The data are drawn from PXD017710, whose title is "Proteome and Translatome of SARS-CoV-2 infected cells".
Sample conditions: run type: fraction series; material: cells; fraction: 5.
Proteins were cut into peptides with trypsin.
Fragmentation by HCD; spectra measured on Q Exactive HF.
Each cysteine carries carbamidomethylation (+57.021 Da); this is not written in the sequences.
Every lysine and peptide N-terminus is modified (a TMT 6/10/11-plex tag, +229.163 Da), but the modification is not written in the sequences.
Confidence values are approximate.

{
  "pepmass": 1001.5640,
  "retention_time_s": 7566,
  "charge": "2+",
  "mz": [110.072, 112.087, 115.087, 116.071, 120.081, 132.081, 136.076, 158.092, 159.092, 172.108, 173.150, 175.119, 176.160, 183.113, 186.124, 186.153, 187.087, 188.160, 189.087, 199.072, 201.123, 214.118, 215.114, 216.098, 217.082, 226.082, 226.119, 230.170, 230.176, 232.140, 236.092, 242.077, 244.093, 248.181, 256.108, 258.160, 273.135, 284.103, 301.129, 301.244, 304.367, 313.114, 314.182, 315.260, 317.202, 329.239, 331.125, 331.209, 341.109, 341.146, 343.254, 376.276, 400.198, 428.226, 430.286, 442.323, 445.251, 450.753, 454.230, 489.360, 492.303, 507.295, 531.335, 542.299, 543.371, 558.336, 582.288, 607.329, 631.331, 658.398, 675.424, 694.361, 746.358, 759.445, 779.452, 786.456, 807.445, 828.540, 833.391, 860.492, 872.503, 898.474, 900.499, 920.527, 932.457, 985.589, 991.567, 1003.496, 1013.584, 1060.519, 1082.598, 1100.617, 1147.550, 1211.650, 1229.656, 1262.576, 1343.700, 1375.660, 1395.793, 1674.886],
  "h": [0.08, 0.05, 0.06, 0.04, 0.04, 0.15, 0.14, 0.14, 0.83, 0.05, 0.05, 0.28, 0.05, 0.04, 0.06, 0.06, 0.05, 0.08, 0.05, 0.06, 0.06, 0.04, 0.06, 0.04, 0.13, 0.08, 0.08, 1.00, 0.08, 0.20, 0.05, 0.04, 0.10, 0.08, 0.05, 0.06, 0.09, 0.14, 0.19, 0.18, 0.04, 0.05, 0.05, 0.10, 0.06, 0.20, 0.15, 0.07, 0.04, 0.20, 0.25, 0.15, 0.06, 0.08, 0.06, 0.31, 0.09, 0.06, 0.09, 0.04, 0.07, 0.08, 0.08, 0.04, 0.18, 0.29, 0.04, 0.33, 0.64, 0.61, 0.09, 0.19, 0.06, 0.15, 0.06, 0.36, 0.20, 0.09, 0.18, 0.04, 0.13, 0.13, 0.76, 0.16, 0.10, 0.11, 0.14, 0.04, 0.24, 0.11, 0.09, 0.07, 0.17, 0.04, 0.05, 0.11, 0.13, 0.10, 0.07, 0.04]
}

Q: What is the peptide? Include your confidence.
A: VYDSLLALPQDLQAAR
How sure: very high
Alternative assignments: nothing close

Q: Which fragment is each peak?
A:
112.09 immonium R-NH3
136.08 immonium Y
158.09 y(1)-NH3
175.12 y(1)
230.17 tag ion
301.24 a(1)
329.24 b(1)
341.15 internal-PQD
428.23 y(4)-NH3
445.25 y(4)
454.23 internal-LPQD
492.30 b(2)
558.34 y(5)
582.29 internal-PQDLQ
607.33 b(3)
694.36 b(4)
779.45 a(5)
807.45 b(5)
898.47 y(8)
920.53 b(6)
991.57 b(7)
1082.60 y(10)
1395.79 y(13)

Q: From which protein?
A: Claudin-3 (CLDN3, O15551), residues 65 to 80 (other genes whose proteins hold it: 3).

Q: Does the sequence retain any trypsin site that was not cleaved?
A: Missed cleavages: none.